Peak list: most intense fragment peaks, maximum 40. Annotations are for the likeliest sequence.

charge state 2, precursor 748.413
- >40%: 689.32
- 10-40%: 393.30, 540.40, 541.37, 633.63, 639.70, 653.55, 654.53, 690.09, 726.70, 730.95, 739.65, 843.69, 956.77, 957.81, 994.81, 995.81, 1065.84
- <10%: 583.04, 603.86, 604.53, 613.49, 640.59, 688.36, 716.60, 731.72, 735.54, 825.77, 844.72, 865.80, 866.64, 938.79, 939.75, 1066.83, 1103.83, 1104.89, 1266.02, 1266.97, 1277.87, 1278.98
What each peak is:
| m/z | ion |
|---|---|
| 393.30 | y3 +FAR |
| 540.40 | y4 +F |
| 653.55 | y5 +L |
| 865.80 | y7 +LV |
| 994.81 | y8 +E |
| 1065.84 | y9 +A |
| 1266.02 | y11 +SL |
| 633.63 | y11^2 |
| 843.69 | b8 |
| 956.77 | b9 +L |
| 1103.83 | b10 +F |
| 735.54 | y6-NH3 |
| 689.32 | y12-H2O^2 |
| 613.49 | b6-H2O |
| 825.77 | b8-H2O |
| 938.79 | b9-H2O |
| 716.60 | a7 |
| 739.65 | precursor-H2O^2 |
| 541.37 | y4 M+1 |
| 654.53 | y5 M+1 |
| 844.72 | b8 M+1 |
| 866.64 | y7 M+1 |
| 957.81 | b9 M+1 |
| 1066.83 | y9 M+1 |
| 1104.89 | b10 M+1 |
| 1266.97 | y11 M+1 |
Plausible peptides:
1. TESLAELVLFFAR 99%
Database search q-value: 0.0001
Measured neutral mass: 1494.811 Da

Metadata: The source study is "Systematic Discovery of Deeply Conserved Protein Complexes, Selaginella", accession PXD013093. Sample organism: Selaginella moellendorffii. Conditions of this sample: run type: fraction series; material: green tissue; extract: native protein extract, size exclusion chromatography; fraction: SEC fraction 20. Enzyme: trypsin. Acquisition was done on Orbitrap Fusion Lumos. Fragment tolerance: 0.5 m/z.